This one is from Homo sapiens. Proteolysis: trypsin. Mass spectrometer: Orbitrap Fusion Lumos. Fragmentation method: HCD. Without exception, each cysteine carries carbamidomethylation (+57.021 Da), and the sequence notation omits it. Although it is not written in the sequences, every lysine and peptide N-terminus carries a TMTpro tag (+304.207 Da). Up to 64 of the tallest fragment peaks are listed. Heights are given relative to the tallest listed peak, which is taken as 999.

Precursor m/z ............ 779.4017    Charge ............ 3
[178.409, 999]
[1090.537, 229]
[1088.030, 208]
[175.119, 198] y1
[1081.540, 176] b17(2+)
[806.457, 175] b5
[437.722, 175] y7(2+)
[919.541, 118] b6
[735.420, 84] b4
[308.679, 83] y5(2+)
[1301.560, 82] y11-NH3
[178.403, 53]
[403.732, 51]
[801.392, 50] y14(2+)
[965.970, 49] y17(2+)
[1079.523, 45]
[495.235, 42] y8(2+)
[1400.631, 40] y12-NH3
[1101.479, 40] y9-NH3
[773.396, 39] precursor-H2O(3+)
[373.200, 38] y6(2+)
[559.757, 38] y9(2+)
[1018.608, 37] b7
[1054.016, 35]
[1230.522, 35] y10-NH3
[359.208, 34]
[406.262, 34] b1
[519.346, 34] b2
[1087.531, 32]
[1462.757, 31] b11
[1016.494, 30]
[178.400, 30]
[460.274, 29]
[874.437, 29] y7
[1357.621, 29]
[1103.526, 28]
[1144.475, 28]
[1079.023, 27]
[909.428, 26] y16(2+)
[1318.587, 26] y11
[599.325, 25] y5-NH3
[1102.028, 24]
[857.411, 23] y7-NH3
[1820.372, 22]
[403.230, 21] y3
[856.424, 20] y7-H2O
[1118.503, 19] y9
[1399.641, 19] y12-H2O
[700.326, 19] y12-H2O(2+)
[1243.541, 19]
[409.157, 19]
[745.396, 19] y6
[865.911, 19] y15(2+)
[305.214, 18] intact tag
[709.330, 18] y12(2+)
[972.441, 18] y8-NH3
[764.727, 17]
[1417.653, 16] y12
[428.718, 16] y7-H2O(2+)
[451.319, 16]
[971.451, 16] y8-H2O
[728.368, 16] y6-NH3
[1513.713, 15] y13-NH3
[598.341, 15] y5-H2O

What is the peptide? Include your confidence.
TISEAIVAEEDEEGRLDR
Certainty: 99%

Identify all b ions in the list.
b1, b2, b4, b5, b6, b7, b11 and b17.

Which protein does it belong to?
Zinc finger protein 830 (ZNF830, Q96NB3), residues 286 to 303.

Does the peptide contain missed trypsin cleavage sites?
missed=1; after R15.